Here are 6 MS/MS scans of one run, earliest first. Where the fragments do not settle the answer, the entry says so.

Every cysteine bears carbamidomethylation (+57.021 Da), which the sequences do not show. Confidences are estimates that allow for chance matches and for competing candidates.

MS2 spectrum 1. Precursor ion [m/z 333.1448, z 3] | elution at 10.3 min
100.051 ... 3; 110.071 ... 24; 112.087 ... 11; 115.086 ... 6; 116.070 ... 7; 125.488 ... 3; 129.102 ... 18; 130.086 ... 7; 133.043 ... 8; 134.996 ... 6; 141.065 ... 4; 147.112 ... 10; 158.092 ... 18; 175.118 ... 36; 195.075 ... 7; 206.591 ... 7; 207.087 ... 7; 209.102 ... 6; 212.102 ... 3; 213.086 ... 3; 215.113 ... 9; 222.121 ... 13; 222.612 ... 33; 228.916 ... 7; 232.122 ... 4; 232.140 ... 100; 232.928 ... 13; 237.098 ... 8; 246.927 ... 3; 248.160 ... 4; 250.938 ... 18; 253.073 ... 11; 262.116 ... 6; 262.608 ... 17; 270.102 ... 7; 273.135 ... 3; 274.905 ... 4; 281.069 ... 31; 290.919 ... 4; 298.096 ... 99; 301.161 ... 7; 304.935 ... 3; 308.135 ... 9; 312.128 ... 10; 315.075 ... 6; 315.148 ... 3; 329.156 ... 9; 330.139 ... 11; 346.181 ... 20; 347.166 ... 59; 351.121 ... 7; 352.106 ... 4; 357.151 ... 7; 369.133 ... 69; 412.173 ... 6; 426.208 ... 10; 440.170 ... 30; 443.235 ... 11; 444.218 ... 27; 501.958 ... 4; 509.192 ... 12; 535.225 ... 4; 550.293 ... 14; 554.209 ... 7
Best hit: CHAANPN[+0.9840]GR - secure, 99%
Fragment ions: 175.118 = y1; 232.140 = y2; 347.166 = y3; 444.218 = y4; 222.612 = y4^2+; 298.096 = b2; 369.133 = b3; 440.170 = b4; 554.209 = b5; 158.092 = y1-NH3; 215.113 = y2-NH3; 329.156 = y3-H2O; 330.139 = y3-NH3; 426.208 = y4-H2O; 351.121 = b3-H2O; 133.043 = a1; 270.102 = a2; 412.173 = a4; 209.102 = int. HA; 212.102 = int. NP; 213.086 = int. PN[+0.9840]; 110.071 = H immonium; 112.087 = R-NH3 immonium

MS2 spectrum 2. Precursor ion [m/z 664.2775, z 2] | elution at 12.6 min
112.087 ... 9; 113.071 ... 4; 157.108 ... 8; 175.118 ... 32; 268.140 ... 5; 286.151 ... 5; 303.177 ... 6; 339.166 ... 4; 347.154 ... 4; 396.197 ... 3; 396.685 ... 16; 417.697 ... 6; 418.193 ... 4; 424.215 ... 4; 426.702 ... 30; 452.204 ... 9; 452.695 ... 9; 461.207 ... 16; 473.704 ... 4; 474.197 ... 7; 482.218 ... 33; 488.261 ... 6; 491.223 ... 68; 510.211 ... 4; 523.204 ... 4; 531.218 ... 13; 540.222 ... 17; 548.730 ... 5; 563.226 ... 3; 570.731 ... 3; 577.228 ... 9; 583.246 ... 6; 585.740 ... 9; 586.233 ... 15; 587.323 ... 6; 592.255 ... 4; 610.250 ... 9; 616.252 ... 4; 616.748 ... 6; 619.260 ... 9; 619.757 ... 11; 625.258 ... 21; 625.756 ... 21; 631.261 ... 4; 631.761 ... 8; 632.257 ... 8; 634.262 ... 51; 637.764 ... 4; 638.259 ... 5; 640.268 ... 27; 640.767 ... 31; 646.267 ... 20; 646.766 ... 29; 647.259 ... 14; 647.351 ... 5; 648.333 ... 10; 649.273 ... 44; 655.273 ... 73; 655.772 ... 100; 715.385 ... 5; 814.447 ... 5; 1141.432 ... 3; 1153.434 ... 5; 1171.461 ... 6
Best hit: SGSDEVQVGQQR, carrying a calcium ion in place of two protons (+37.947 Da) at an undetermined site - favoured, 75%; alternatively something unlisted - outside chance, 25%
Fragment ions: 175.118 = y1; 303.177 = y2; 488.261 = y4; 587.323 = y5; 715.385 = y6; 814.447 = y7; 548.730 = y9^2+; 592.255 = y10^2+; 1153.434 = b11; 157.108 = y1-H2O; 286.151 = y2-NH3; 540.222 = y9-NH3^2+; 583.246 = y10-H2O^2+; 655.273 = prec-H2O^2+; 655.772 = prec-NH3^2+; 112.087 = R-NH3 immonium

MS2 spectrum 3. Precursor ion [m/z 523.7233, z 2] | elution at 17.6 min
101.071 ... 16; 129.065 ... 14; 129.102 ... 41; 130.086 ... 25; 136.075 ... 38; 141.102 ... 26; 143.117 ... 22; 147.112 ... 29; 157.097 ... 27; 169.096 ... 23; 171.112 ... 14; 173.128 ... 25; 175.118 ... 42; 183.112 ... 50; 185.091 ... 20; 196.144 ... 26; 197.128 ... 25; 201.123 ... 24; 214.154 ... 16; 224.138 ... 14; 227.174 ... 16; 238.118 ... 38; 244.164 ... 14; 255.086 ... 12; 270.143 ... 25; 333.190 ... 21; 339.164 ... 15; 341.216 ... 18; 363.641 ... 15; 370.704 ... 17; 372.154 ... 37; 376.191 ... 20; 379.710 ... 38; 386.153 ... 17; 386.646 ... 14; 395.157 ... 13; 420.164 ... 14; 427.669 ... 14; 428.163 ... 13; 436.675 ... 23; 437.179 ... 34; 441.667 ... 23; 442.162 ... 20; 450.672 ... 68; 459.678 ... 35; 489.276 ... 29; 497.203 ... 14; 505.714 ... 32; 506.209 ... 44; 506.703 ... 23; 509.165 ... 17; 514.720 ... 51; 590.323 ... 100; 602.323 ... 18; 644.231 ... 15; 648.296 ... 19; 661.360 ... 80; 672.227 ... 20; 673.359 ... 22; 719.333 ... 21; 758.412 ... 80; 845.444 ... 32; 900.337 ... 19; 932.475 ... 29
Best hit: unassigned

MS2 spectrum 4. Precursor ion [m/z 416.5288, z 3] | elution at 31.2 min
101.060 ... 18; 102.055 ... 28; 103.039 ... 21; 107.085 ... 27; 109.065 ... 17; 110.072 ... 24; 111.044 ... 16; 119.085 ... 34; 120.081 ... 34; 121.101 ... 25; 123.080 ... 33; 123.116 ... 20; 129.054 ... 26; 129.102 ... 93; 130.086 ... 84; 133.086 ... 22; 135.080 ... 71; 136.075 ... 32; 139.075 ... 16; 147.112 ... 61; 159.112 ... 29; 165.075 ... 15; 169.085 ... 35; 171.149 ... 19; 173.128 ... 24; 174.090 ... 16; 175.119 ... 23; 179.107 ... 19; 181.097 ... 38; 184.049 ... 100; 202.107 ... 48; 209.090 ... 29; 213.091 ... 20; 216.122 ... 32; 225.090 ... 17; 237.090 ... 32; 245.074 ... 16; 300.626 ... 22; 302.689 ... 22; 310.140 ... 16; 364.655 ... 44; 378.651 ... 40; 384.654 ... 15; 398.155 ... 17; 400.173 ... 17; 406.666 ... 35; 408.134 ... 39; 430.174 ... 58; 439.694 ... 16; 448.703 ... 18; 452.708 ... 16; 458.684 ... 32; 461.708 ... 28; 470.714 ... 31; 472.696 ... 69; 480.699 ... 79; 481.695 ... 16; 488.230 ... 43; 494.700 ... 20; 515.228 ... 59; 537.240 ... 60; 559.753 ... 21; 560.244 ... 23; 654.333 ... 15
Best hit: MRAELEYGLK with a calcium ion in place of two protons (+37.947 Da) (unlocalised) - uncertain, 40%; alternatively something unlisted - uncertain, 60%
Fragment ions: 147.112 = y1; 159.112 = y3^2+; 488.230 = b4; 384.654 = b6^2+; 494.700 = b8^2+; 129.102 = y1-H2O; 130.086 = y1-NH3; 102.055 = E immonium; 136.075 = Y immonium

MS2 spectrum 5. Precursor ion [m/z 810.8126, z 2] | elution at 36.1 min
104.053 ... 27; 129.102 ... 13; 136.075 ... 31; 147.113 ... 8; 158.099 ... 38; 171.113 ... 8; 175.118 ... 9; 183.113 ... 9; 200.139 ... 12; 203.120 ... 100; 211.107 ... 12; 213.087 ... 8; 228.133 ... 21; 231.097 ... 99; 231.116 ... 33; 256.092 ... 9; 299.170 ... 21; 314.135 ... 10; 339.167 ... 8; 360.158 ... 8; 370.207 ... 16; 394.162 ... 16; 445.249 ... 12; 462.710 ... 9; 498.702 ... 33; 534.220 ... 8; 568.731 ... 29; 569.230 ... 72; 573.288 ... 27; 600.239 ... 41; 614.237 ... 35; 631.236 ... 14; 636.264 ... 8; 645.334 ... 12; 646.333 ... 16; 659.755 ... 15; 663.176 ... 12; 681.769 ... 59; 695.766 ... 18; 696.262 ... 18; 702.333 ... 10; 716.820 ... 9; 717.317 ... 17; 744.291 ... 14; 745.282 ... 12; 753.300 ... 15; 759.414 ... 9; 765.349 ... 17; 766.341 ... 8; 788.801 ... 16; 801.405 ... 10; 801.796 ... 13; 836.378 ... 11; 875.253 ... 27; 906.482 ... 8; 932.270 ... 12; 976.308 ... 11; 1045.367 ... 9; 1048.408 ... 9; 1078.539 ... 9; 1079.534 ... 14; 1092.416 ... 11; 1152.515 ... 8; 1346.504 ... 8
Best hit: MVETALTPDACYPD with a calcium ion in place of two protons (+37.947 Da) (unlocalised) - uncertain, 40%; alternatively something unlisted - uncertain, 60%
Fragment ions: 231.097 = y2; 394.162 = y3; 875.253 = y7; 976.308 = y8; 231.116 = b2; 360.158 = b3; 645.334 = b6; 213.087 = y2-H2O; 203.120 = a2; 801.796 = prec-H2O^2+; 104.053 = M immonium; 136.075 = Y immonium

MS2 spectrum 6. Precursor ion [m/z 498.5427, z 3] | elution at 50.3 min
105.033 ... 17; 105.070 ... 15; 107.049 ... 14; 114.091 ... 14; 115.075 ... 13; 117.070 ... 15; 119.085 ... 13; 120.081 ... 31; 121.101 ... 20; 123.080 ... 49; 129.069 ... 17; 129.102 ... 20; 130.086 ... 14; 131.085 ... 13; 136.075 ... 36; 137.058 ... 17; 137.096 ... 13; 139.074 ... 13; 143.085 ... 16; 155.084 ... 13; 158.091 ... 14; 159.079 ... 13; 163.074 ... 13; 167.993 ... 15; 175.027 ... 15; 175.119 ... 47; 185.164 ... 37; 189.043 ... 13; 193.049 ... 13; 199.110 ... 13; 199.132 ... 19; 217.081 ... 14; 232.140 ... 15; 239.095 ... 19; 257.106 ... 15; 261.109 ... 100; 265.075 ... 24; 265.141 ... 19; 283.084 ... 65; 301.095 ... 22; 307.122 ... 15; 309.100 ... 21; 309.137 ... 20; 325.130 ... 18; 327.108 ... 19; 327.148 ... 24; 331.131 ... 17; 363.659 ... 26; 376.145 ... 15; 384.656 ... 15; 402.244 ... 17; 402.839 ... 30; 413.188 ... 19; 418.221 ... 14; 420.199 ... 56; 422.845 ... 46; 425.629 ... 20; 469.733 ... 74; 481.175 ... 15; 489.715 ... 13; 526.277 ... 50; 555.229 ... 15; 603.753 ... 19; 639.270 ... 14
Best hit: unknown

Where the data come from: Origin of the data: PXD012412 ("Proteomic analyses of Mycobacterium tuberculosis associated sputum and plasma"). Organisms in this study: Mycobacterium tuberculosis and Homo sapiens. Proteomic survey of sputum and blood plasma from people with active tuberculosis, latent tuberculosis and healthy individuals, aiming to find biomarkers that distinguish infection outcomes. Peptides were generated by digestion with trypsin. Peptides were fragmented with HCD and the spectra were recorded on Q Exactive.